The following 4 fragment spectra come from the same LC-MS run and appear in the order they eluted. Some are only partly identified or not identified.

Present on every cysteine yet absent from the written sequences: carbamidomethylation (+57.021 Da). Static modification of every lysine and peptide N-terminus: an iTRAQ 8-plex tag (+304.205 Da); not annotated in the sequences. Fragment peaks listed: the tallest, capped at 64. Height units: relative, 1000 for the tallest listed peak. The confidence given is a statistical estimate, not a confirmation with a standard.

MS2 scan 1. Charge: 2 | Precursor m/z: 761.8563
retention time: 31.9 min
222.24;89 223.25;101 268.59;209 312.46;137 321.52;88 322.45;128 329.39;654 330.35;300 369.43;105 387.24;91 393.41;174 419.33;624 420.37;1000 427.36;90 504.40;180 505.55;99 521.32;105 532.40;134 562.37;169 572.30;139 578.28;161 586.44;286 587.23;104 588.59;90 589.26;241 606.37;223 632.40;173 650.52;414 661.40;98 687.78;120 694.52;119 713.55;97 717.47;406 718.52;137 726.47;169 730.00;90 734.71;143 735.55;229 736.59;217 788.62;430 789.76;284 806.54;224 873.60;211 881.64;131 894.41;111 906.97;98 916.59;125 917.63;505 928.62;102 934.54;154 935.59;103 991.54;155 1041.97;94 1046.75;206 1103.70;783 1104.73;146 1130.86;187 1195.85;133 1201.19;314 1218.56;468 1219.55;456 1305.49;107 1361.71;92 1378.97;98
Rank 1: DGEEAGAYD[Dehydrated]GPR (confidence 0.75); alternatively DGEE[Dehydrated]AGAYDGPR (confidence 0.10)
Too few site-determining ions to place the modification firmly.
Peak annotations, taking the likeliest candidate: 329.39 (y3) | 420.37 (b1) | 606.37 (b3) | 717.47 (y7) | 718.52 (y7 13C) | 735.55 (b4) | 788.62 (y8) | 789.76 (y8 13C) | 806.54 (b5) | 916.59 (b7-H2O) | 917.63 (y9) | 934.54 (b7) | 935.59 (b7 13C) | 1046.75 (y10) | 1103.70 (y11) | 1104.73 (y11 13C)

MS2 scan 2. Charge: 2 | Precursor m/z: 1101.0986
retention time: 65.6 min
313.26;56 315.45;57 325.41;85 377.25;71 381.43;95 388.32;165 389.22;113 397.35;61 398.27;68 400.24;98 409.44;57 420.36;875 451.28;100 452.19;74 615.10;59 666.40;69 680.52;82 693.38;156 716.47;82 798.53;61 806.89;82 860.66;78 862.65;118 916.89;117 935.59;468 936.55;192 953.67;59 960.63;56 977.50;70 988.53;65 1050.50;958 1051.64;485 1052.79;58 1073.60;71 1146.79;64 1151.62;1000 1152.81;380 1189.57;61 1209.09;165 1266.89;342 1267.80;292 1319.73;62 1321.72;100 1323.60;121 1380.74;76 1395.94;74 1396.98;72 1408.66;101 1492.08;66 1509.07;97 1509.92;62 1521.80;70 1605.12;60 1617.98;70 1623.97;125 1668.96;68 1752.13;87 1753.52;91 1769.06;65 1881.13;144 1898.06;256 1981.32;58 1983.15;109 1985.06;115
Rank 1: DLCLEN[Deamidated]GTLSLTQK (confidence 0.99)
PTMs: deamidation on N6 | Precursor error: -2.0 ppm | Cleavages seen: 10 of 13
Peak annotations: 420.36 (b1) | 451.28 (y1) | 680.52 (y3) | 693.38 (b3) | 862.65 (y5-H2O) | 935.59 (b5) | 936.55 (b5 13C) | 1050.50 (b6) | 1051.64 (b6 13C) | 1151.62 (y8) | 1152.81 (y8 13C) | 1266.89 (y9) | 1267.80 (y9 13C) | 1321.72 (b9) | 1380.74 (a10) | 1395.94 (y10) | 1396.98 (y10 13C) | 1408.66 (b10) | 1509.07 (y11) | 1509.92 (y11 13C) | 1521.80 (b11) | 1668.96 (y12)

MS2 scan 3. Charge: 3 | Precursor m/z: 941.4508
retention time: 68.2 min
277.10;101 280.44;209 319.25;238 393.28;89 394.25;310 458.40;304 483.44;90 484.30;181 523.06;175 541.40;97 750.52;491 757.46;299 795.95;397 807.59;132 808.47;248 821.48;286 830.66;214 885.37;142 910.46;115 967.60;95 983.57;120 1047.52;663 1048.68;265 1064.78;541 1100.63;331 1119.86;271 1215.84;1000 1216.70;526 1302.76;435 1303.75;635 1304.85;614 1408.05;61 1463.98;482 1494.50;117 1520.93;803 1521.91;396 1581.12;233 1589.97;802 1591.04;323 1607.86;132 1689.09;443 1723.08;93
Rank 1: W[Dioxidation]NAVQEEVDLSPAPEAEVEAM[Oxidation]R (confidence 0.40)
Peak annotations: 319.25 (b2++) | 393.28 (y3) | 750.52 (y6) | 807.59 (b4) | 821.48 (y7) | 1047.52 (y9) | 1048.68 (y9 13C) | 1064.78 (b6) | 1100.63 (y10-H2O) | 1215.84 (b19++ or y11) | 1302.76 (y12) | 1408.05 (b9) | 1520.93 (b10) | 1521.91 (b10 13C) | 1589.97 (b11-H2O) | 1591.04 (b11-H2O 13C) | 1607.86 (b11)

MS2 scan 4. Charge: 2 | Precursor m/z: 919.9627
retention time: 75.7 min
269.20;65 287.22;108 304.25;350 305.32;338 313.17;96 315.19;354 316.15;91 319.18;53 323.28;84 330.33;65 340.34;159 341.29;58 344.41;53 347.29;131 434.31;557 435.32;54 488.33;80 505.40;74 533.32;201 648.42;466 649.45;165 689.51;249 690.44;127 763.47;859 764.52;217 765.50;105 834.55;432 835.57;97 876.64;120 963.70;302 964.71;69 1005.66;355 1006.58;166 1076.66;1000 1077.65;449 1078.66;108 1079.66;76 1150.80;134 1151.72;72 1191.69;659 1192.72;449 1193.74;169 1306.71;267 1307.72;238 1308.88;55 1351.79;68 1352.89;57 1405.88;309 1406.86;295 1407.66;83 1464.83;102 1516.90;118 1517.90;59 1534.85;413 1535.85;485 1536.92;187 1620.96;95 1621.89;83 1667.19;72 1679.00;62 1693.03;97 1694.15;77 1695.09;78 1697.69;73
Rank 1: EVDDLEQW[Dioxidation]IAER (confidence 0.90)
PTMs: dioxidation on W8 | Precursor error: +5.9 ppm | Cleavages seen: 9 of 11
Peak annotations: 287.22 (y2-NH3) | 304.25 (y2) | 434.31 (b1) | 435.32 (b1 13C) | 488.33 (y4) | 505.40 (a2) | 533.32 (b2) | 648.42 (b3) | 649.45 (b3 13C) | 689.51 (y5-NH3) | 690.44 (y5-NH3 13C) | 763.47 (b4) | 764.52 (b4 13C) | 834.55 (y6) | 835.57 (y6 13C) | 876.64 (b5) | 963.70 (y7) | 964.71 (y7 13C) | 1005.66 (b6) | 1006.58 (b6 13C) | 1076.66 (y8) | 1077.65 (y8 13C) | 1191.69 (y9) | 1192.72 (y9 13C) | 1306.71 (y10) | 1307.72 (y10 13C) | 1351.79 (b8) | 1352.89 (b8 13C) | 1405.88 (y11) | 1406.86 (y11 13C) | 1464.83 (b9) | 1535.85 (b10) | 1536.92 (b10 13C)

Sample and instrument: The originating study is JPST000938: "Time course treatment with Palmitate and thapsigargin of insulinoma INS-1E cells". Sample organism: Rattus rattus. The sample: material: INS-1E insulinoma cells; strain: INS-1E. Proteins were cut into peptides with trypsin. Mass spectrometer LTQ Orbitrap Velos, fragmentation CID. Fragments were measured at unit resolution, so match them within 0.5 m/z.